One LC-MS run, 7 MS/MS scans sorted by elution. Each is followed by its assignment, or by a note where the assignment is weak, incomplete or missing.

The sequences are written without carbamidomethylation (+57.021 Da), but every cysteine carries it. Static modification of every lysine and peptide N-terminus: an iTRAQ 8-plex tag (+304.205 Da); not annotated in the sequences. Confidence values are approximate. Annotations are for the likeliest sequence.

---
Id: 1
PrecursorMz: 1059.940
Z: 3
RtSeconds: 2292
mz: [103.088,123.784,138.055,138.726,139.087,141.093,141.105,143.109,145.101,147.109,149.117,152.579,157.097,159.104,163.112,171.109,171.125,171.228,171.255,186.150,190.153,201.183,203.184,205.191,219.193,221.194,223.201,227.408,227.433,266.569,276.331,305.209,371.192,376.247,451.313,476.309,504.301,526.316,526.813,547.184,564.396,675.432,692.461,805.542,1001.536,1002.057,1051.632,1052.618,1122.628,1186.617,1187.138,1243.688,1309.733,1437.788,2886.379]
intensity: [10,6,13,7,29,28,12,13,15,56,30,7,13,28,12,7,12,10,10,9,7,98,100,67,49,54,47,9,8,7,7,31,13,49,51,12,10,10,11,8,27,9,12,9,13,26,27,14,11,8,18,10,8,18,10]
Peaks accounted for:
ion	m/z
y1+	451.313
y2+	564.396
y3+	692.461
y4+	805.542
b1+	376.247
b2+	504.301
b4+	1051.632
b4++	526.316
b6+	1309.733
b11++	1122.628
b12++	1187.138
b13++	1243.688
y3-NH3+	675.432
a2+	476.309
internal-EIQ	371.192
tag ion	305.209
b4++ isotope	526.813
Candidate: AQKDEEKMEIQ(deam)EIQLK, moderate, 75%; or AQ(deam)KDEEKMEIQEIQLK, very low, 10%
The peaks do not settle the modification site.
Measured neutral mass: 3176.798 Da

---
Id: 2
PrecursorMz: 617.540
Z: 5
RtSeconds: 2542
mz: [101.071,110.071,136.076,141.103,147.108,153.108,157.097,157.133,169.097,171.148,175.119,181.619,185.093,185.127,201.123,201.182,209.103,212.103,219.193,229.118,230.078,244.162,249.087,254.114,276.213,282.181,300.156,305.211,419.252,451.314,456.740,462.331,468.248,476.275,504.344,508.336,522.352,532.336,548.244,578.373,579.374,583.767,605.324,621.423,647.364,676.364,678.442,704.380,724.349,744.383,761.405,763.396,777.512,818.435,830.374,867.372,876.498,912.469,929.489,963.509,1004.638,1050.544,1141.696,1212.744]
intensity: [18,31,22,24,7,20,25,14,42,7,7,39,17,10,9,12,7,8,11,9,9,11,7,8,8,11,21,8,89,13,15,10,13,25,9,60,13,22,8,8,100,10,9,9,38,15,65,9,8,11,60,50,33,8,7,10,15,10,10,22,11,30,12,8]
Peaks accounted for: no assignments
Candidate: no peptide assigned
Measured neutral mass: 3082.664 Da

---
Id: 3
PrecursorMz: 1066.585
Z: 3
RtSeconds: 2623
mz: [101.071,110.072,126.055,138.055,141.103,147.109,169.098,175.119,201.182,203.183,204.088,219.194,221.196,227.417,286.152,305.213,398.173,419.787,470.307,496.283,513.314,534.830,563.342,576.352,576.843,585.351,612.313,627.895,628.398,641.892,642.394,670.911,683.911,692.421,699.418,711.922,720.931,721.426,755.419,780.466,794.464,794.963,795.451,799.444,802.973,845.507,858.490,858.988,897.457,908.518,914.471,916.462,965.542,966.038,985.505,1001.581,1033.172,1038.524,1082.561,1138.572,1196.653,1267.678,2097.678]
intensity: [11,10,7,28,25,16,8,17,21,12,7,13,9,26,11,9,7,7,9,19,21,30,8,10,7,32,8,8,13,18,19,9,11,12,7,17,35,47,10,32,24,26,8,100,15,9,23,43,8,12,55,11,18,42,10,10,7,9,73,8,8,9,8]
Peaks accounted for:
ion	m/z
y1+	175.119
y4+	513.314
y7+	799.444
y8+	914.471
y9+	985.505
y10+	1082.561
b2++	419.787
b3++	470.307
b4++	534.830
b5++	585.351
b6++	641.892
b7++	692.421
b8++	720.931
b9++	794.464
b10++	858.490
b12++	965.542
y2-NH3+	286.152
y4-NH3+	496.283
b5-H2O++	576.352
b5-NH3++	576.843
b7-NH3++	683.911
b8-H2O++	711.922
internal-PA-CO	141.103
internal-PA	169.098
Imm-Q	101.071
tag ion	305.213
b6++ isotope	642.394
b9++ isotope	794.963
b10++ isotope	858.988
b12++ isotope	966.038
Candidate: TKTETITGFQVDAIPAN(deam)GQTPIQR via the M+2 peak, high, 90%
Monoisotopic mass: 3194.7397 Da
Share of listed intensity explained: 64%
Bonds covered: 16 of 23
Species: Capra hircus
Measured neutral mass: 3196.733 Da (M+2 peak)

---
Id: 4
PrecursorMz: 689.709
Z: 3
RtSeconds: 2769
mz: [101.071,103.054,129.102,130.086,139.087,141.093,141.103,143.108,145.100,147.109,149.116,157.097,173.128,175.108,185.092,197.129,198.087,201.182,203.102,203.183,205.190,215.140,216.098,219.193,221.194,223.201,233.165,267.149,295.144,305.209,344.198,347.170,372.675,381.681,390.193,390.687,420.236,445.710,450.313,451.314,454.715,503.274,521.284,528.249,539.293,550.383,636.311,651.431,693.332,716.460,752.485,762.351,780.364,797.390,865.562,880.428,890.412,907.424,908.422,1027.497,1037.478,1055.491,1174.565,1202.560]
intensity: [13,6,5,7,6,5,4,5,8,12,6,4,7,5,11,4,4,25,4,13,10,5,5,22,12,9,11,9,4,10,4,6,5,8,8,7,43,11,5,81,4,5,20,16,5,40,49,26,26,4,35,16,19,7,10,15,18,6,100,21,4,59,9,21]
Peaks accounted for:
ion	m/z
y1+	451.314
y2+	550.383
y3+	651.431
y4+	752.485
y5+	865.562
b1+	420.236
b2+	521.284
b3+	636.311
b4+	693.332
b5+	780.364
b6+	908.422
b7+	1055.491
b8+	1202.560
b2-H2O+	503.274
b5-H2O+	762.351
b6-H2O+	890.412
b7-H2O+	1037.478
a6+	880.428
a7+	1027.497
a8+	1174.565
internal-TT-CO	175.108
internal-TT-H2O	185.092
internal-IT-H2O	197.129
internal-SQ-H2O	198.087
internal-TT	203.102
internal-IT	215.140
internal-SQ	216.098
internal-FF-CO	267.149
internal-FF	295.144
Imm-Q	101.071
tag ion	305.209
Candidate: DTN(deam)GSQFFITTVK, very high, 99%
Monoisotopic mass: 2066.1145 Da
Share of listed intensity explained: 72%
Bonds covered: 12 of 12
Species: Capra hircus
Measured neutral mass: 2066.105 Da

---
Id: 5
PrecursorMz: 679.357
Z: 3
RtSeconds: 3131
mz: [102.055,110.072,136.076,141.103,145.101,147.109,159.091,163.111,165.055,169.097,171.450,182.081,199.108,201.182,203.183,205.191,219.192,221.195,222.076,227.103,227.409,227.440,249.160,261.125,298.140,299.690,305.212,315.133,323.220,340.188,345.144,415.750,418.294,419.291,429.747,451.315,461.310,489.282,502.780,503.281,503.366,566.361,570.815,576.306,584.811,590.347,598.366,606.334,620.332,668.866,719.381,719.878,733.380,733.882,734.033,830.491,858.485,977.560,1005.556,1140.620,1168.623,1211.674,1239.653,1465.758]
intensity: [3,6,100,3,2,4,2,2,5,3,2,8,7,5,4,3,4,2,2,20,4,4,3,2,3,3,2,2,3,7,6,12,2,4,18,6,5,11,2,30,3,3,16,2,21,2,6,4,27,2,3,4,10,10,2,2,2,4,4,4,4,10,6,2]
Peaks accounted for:
ion	m/z
y1+	182.081
y2+	345.144
b1+	461.310
b2+	598.366
b2++	299.690
b4+	858.485
b4++	429.747
b5+	1005.556
b5++	503.281
b6+	1168.623
b6++	584.811
b7+	1239.653
b7++	620.332
b8++	668.866
b9+	1465.758
b9++	733.380
b6-NH3++	576.306
a4+	830.491
a5+	977.560
a6+	1140.620
internal-AP-CO	141.103
internal-AP	169.097
internal-PE-CO	199.108
internal-PE	227.103
internal-PY	261.125
internal-APE	298.140
internal-PEL	340.188
Imm-E	102.055
Imm-H	110.072
Imm-Y	136.076
tag ion	305.212
b9++ isotope	733.882
Candidate: RHPYFYAPELLYY, very high, 99%
Monoisotopic mass: 2035.0510 Da
Share of listed intensity explained: 71%
Bonds covered: 10 of 12
Measured neutral mass: 2035.049 Da
Specificity: one end was not made by the enzyme

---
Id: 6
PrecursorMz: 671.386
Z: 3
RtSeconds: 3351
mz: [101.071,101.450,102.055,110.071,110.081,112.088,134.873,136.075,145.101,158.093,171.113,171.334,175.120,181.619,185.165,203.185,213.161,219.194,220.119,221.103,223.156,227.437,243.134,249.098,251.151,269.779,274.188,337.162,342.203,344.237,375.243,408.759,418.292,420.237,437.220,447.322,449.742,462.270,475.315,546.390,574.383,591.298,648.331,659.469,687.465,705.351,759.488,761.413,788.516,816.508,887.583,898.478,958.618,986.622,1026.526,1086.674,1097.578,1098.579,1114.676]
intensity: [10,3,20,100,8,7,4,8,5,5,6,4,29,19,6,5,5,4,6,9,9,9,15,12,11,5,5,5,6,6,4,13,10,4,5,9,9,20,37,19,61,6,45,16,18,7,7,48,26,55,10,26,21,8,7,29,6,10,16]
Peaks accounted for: no assignments
Candidate: no peptide assigned
Measured neutral mass: 2011.136 Da

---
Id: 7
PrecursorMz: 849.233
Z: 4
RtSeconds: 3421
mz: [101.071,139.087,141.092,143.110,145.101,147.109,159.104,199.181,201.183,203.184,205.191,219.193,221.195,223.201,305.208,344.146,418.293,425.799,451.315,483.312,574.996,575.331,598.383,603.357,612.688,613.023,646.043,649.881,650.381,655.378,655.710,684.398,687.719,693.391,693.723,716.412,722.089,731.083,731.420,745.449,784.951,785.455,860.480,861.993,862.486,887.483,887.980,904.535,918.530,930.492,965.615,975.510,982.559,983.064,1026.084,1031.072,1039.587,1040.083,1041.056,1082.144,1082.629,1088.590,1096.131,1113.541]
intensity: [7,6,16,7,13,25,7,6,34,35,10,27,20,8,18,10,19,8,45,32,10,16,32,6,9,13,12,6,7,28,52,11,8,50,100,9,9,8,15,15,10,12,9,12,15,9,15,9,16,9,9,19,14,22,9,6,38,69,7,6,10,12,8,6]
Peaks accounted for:
ion	m/z
y1+	451.315
y2+	598.383
y3+	745.449
y4+	860.480
y5+	975.510
y6+	1088.590
b1+	418.293
b2++	425.799
b3+	965.615
b3++	483.312
b6++	649.881
b8++	784.951
b10++	861.993
b10+++	574.996
b11++	918.530
b11+++	612.688
b12++	982.559
b12+++	655.378
b13++	1039.587
b13+++	693.391
b14++	1096.131
b14+++	731.083
b13-NH3++	1031.072
internal-LDD	344.146
Imm-Q	101.071
b10+++ isotope	575.331
b11+++ isotope	613.023
b6++ isotope	650.381
b12+++ isotope	655.710
b13+++ isotope	693.723
b14+++ isotope	731.420
b8++ isotope	785.455
b12++ isotope	983.064
b13++ isotope	1040.083
Candidate: IKDAFDRNPGLQNLLLDDFFK via the M+2 peak, very high, 98%
Monoisotopic mass: 3390.9068 Da
Share of listed intensity explained: 66%
Bonds covered: 16 of 20
Measured neutral mass: 3392.903 Da (M+2 peak)

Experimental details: Sample organism: Capra hircus. Enzyme used for proteolysis: trypsin. Mass spectrometer used: Q Exactive HF.